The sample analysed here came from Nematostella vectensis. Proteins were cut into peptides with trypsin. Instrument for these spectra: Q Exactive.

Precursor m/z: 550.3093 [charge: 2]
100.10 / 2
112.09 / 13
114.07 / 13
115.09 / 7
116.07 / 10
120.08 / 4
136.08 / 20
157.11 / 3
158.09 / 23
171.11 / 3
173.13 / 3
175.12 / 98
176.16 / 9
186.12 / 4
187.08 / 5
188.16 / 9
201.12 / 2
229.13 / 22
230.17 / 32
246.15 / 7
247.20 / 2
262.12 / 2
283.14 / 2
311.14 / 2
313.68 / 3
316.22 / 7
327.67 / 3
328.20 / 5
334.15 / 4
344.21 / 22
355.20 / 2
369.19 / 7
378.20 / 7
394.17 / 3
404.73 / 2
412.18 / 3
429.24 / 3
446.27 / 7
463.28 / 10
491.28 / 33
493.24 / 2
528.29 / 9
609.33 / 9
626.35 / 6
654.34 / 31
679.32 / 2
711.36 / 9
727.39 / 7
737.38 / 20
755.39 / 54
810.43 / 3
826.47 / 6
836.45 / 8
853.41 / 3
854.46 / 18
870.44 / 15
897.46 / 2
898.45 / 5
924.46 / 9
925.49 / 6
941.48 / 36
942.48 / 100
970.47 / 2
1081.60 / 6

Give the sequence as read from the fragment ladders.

The neutral mass of the precursor (m/z 550.3093, 2+) is 1098.604 Da.

The y ions, taken from the C-terminus, build up from water plus a proton (19.018):
y1 175.12: +156.10 = R
y2 246.15: +71.03 = A
y4 446.27: +200.12 = tentatively L/I + S, or T + V, order unknown
y5 609.33: +163.06 = Y
From the last y ion to the whole peptide (MH+): 490.28 = tentatively F + N, after taking off the terminal +229.16, order unknown

b series, read from the N-terminus, beginning at a proton (1.007):
b1 344.21: +343.20 = N with the terminal +229.16
b2 491.28: +147.07 = F
b3 654.34: +163.06 = Y
b4 755.39: +101.05 = T
b5 854.46: +99.07 = V
b6 925.49: +71.03 = A
Subtract the last b ion from the whole peptide (MH+, less water): 156.11 = R

The matching sequence is (+229.16)-NFYTVAR, which has a calculated mass of 1098.602 Da.

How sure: secure, 99%
What each peak is: y1 175.12; y2 246.15; y4 446.27; y5 609.33; b1 344.21; b2 491.28; b3 654.34; b4 755.39; b5 854.46; b6 925.49; y1-H2O 157.11; y1-NH3 158.09; y2-NH3 229.13; y3-NH3 328.20; y4-NH3 429.24; b4-H2O 737.38; b5-H2O 836.45; a1 316.22; a2 463.28; a3 626.35; a4 727.39; a5 826.47; internal VA 171.11; internal TV-CO 173.13; internal TV 201.12; internal FY-CO 283.14; internal FY 311.14; internal FYT-H2O 394.17; internal FYT 412.18; immonium R-NH3 112.09; immonium F 120.08; immonium Y 136.08; cleaved tag 230.17